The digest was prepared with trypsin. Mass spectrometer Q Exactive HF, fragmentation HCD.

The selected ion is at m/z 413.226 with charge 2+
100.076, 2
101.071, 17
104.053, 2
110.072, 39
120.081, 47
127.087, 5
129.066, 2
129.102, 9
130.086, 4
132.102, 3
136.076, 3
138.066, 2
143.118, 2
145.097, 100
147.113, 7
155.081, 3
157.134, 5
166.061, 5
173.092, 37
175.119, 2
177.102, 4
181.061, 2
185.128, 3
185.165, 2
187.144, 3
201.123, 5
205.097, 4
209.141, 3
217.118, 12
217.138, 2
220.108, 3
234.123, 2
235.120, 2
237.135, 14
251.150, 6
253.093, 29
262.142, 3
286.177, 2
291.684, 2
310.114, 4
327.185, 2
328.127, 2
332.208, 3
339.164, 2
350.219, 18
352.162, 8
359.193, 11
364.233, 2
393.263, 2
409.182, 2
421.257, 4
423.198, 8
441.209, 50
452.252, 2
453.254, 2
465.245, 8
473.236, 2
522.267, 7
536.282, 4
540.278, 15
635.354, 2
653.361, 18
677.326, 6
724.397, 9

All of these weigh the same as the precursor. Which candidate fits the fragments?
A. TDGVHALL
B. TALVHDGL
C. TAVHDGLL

Answer: B
b and y ions matched: 2 for A, 8 for B and 5 for C.

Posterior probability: 98%
Fragment matches:
immonium H	110.07
y1	132.10
a2	145.10
b2-H2O	155.08
internal-AL-CO	157.13
b2	173.09
internal-AL	185.13
internal-VH-CO	209.14
internal-VH	237.14
internal-HD	253.09
b3	286.18
internal-HDG	310.11
y6++	327.19
internal-LVH	350.22
internal-VHD	352.16
internal-VHDG	409.18
internal-ALVH	421.26
y4-H2O	423.20
y4	441.21
internal-LVHD	465.25
y5-H2O	522.27
y5	540.28
y6-H2O	635.35
y6	653.36
y7	724.40